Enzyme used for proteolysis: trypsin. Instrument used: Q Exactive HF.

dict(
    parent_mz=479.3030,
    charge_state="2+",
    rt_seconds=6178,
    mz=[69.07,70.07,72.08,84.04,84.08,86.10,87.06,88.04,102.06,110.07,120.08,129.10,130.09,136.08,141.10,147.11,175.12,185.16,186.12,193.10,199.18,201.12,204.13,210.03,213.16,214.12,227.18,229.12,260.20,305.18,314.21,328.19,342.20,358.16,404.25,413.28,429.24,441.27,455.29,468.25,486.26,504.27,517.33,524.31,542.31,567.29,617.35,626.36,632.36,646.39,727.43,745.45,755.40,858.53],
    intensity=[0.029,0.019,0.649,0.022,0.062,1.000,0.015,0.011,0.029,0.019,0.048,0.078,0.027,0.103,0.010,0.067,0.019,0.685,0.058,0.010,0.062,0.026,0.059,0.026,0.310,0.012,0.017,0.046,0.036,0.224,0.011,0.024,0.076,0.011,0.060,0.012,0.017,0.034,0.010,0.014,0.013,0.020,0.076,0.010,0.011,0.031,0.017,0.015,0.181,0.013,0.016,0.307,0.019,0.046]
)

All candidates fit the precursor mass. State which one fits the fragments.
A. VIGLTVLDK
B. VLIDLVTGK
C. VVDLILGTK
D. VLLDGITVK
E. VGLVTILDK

The peptide is VLIDLVTGK (B).

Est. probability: 99%
What each peak is:
86.10,immonium L/I
185.16,a2
72.08,immonium V
213.16,b2
745.45,y7
305.18,y3
632.36,y6
129.10,y1-H2O
342.20,internal LID
517.33,y5
147.11,y1
199.18,internal LI-CO
84.08,immonium K-NH3
404.25,y4
204.13,y2
186.12,y2-H2O
229.12,internal ID
858.53,y8
441.27,b4
130.09,y1-NH3
201.12,internal VT
328.19,internal DLV
429.24,internal DLVT
227.18,internal LI
413.28,a4
88.04,immonium D
314.21,internal LVT
455.29,internal LIDL